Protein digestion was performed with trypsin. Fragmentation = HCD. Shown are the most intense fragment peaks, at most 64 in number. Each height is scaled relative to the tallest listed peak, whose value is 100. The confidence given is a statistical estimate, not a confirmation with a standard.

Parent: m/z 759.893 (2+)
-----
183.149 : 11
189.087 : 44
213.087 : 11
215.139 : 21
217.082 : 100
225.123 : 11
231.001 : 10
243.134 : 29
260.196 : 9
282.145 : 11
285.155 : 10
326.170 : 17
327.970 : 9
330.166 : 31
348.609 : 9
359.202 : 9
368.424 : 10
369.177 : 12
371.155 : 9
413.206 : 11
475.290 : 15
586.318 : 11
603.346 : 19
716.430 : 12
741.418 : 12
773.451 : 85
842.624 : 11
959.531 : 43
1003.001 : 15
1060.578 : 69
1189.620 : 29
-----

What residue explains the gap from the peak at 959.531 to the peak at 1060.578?
Observed 101.047, residue mass 101.048, matched to threonine (T).

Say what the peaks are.
  217.082 b2
  773.451 y7
  1060.578 y9
  189.087 a2
  959.531 y8
  330.166 b3
  1189.620 y10
  243.134 int EL
  215.139 int TI
  603.346 y5
  475.290 y4
  716.430 y6
  586.318 y5-NH3
  225.123 int EL-H2O
  260.196 y2

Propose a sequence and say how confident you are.
SELETWGLQNTIK - 0.99

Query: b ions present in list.
b2 and b3.

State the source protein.
5'-nucleotidase SurE (surE, Q8KC69), residues 250 to 262.

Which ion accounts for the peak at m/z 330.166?
m/z 330.166 is assigned as b3, that is, the first 3 residues (SEL), charge 1+.

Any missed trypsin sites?
It has none.